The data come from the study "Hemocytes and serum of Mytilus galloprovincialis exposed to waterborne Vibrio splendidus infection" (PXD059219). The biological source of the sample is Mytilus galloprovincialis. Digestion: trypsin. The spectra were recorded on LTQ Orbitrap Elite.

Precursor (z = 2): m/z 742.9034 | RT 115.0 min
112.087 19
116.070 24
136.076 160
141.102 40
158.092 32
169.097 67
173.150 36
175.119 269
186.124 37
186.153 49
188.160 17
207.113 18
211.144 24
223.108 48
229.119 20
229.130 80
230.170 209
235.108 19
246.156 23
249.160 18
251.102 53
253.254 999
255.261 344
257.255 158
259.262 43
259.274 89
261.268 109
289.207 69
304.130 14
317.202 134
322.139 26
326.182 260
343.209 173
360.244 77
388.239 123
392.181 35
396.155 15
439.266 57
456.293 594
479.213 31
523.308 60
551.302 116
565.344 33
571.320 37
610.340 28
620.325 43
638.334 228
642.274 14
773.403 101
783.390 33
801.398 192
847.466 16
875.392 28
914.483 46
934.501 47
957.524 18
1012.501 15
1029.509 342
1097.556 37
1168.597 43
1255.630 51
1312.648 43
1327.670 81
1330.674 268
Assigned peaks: 112.09 = Imm-R-NH3 | 136.08 = Imm-Y | 141.10 = PA-CO internal | 158.09 = y1-NH3 | 169.10 = PA internal | 175.12 = y1 | 207.11 = AY-CO internal | 211.14 = LP internal | 223.11 = YS-CO internal | 229.12 = ID internal | 229.13 = y2-NH3 | 230.17 = cleaved tag | 235.11 = AY internal | 246.16 = y2 | 251.10 = YS internal | 289.21 = a1 | 304.13 = AYS-H2O internal | 317.20 = b1 | 322.14 = AYS internal | 326.18 = y3-NH3 | 343.21 = y3 | 360.24 = a2 | 388.24 = b2 | 392.18 = YID internal | 439.27 = y4-NH3 | 456.29 = y4 | 479.21 = SYID internal | 523.31 = a3 | 551.30 = b3 | 571.32 = y5 | 610.34 = a4 | 620.33 = b4-H2O | 638.33 = b4 | 773.40 = a5 | 783.39 = b5-H2O | 801.40 = b5 | 847.47 = y7 | 914.48 = b6 | 934.50 = y8 | 1029.51 = b7 | 1097.56 = y9 | 1168.60 = y10
Candidate: [TMT6plex]-SAYSYIDLPAR
Assignment confidence: high, 99%
Modifications: a TMT 6/10/11-plex tag on the N-terminus
Chemical formula: C65[13C]4H106N15[15N]O20
Monoisotopic mass: 1483.7874 Da
Mass error: +3.3 ppm
Matched intensity: 62%
Bond coverage: 10 of 10
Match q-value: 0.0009